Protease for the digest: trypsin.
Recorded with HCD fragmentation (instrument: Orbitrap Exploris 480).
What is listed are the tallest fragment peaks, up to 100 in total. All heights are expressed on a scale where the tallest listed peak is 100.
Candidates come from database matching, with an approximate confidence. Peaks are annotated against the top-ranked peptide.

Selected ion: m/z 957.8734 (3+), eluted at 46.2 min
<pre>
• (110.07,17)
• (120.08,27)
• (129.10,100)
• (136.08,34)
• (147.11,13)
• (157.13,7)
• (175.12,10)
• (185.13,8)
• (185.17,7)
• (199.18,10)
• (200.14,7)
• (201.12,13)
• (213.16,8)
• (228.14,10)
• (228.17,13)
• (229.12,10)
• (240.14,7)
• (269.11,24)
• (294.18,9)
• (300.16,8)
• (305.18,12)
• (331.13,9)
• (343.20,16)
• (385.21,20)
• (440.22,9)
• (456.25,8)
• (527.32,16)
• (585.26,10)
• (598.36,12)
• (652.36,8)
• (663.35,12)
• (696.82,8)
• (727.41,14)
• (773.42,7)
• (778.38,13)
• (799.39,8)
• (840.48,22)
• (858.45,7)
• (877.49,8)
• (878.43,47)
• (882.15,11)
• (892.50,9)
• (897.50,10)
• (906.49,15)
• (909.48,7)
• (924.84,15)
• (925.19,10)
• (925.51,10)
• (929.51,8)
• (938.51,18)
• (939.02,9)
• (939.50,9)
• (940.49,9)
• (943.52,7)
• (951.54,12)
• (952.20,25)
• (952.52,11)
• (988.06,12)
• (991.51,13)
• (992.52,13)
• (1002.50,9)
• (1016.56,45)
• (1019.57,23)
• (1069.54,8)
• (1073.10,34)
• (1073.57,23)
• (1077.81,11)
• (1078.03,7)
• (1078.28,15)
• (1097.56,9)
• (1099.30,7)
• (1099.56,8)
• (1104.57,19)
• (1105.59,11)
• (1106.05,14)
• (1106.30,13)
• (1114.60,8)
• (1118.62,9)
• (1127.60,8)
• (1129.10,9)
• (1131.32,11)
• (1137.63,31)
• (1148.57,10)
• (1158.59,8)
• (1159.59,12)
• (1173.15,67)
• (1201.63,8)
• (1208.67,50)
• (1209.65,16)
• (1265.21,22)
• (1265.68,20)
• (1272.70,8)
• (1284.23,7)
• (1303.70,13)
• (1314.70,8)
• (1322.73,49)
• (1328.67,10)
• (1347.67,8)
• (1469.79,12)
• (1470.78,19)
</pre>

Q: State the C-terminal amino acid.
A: That is lysine (K).

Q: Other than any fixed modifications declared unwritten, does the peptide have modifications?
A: No reportable modification.

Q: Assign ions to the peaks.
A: [(147.11, "y(1)"), (305.18, "y(3)"), (663.35, "y(6)"), (778.38, "y(7)"), (906.49, "y(8)"), (1019.57, "y(9)"), (1118.62, "y(10)"), (1303.70, "y(12)"), (652.36, "y(12)++"), (773.42, "y(14)++"), (938.51, "y(17)++"), (988.06, "y(18)++"), (1016.56, "y(19)++"), (1073.10, "y(20)++"), (1137.63, "y(21)++"), (1173.15, "y(22)++"), (1208.67, "y(23)++"), (1265.21, "y(24)++"), (1322.73, "y(25)++"), (882.15, "y(25)+++"), (228.17, "b(2)"), (343.20, "b(3)"), (527.32, "b(5)"), (598.36, "b(6)"), (727.41, "b(7)"), (840.48, "b(8)"), (897.50, "b(9)"), (877.49, "b(17)++"), (1284.23, "b(24)++"), (129.10, "y(1)-H2O"), (200.14, "y(2)-H2O"), (201.12, "y(2)-NH3"), (929.51, "y(17)-H2O++"), (1129.10, "y(21)-NH3++"), (952.20, "p-NH3+++"), (157.13, "internal LA-CO"), (185.13, "internal LA"), (185.17, "internal VL-CO"), (213.16, "internal VL"), (228.14, "internal QV"), (229.12, "internal DL"), (300.16, "internal DLA"), (385.21, "internal LAAE")]

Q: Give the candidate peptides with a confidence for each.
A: VKDLAAELGVTTKELGQVLKDMNISAK
Confidence in the match: 99%